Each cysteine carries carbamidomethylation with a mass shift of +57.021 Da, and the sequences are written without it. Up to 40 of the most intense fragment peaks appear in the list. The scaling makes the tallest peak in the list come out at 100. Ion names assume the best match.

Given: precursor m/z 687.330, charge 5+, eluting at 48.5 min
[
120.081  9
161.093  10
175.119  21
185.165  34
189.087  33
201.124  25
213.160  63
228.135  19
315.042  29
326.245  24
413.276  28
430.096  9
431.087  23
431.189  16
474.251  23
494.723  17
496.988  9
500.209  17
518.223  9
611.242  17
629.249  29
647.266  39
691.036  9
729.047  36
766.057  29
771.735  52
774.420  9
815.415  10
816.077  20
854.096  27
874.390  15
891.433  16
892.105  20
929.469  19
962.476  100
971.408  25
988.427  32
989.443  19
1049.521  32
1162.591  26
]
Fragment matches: 175.119 (y1 +R) | 774.420 (y6) | 929.469 (y14 2+) | 729.047 (y17 3+ +DLV) | 189.087 (b2 +TS) | 431.189 (b4 +QN) | 518.223 (b5 +S) | 647.266 (b6 +E) | 874.390 (b8 +LN) | 988.427 (b9 +N) | 500.209 (b5-H2O) | 629.249 (b6-H2O) | 971.408 (b9-NH3) | 161.093 (a2)
Best match: TSQNSELNNMQ[Deamidated]DLVEDYKKKYEDEINKR (tentative, 55%); alternatively TSQNSELNN[Deamidated]MQDLVEDYKKKYEDEINKR (doubtful, 15%); alternatively TSQNSELN[Deamidated]NMQDLVEDYKKKYEDEINKR (doubtful, 10%); alternatively TSQNSELNNMQDLVEDYKKKYEDEINKR as its M+1 isotope (doubtful, 5%)
Protein match: Keratin, type II cytoskeletal 2 epidermal (KRT2, P35908) | Organism: Homo sapiens

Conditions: Species of origin: Homo sapiens. Cleaved with trypsin. Peptides were fragmented with HCD.